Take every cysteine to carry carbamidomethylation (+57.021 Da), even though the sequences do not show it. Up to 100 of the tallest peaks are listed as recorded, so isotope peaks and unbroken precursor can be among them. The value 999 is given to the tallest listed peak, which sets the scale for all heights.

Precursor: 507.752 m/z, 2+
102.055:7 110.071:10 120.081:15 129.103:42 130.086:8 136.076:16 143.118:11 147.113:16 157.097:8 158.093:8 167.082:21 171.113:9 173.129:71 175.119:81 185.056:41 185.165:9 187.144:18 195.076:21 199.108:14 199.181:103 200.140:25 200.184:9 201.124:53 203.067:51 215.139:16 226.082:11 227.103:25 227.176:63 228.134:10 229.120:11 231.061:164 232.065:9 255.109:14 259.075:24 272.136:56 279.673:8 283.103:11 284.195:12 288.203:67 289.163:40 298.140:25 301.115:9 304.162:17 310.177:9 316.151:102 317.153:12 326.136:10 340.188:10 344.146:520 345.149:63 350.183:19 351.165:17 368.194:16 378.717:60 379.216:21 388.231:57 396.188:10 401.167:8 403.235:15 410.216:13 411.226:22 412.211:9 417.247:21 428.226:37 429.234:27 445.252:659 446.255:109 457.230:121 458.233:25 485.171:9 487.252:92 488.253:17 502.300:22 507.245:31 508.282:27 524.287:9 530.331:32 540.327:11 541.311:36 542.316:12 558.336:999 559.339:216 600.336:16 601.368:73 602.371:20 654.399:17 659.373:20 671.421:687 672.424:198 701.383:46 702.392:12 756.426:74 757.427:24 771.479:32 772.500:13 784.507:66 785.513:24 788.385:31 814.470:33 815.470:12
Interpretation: [-17.0265]-QM[+15.9949]PELIER
Confidence in the match: 90%
Mods: cyclisation to pyroglutamate on the N-terminus and oxidation on M2
Cleavages seen: 6 of 7
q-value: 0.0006
Order not shown by the fragments: Q1-M2
Peak identities: 175.119 -> y1, 756.426 -> y6, 378.717 -> y6 2+, 530.331 -> y4, 259.075 -> b2, 757.427 -> y6 isotope, 195.076 -> b2-CH4SO, 379.216 -> y6 2+ isotope, 417.247 -> y3, 659.373 -> y5, 304.162 -> y2, 485.171 -> b4, 158.093 -> y1-NH3, 102.055 -> imm(E)
Probable second peptide in the scan: ENGIVVDIR, 2+, precursor 507.78. Ions: 288.203 -> y2, 301.115 -> b3, 502.300 -> y4, 601.368 -> y5, 771.479 -> y7

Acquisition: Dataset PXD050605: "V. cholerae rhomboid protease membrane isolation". Material from Vibrio cholerae O1 biovar El Tor str. N16961 was analysed. Recorded for this sample: strain: N16961; material: membrane fraction; fraction: gel band 10. The enzyme used for digestion was trypsin. Measurements were performed with Orbitrap Fusion Lumos as the instrument.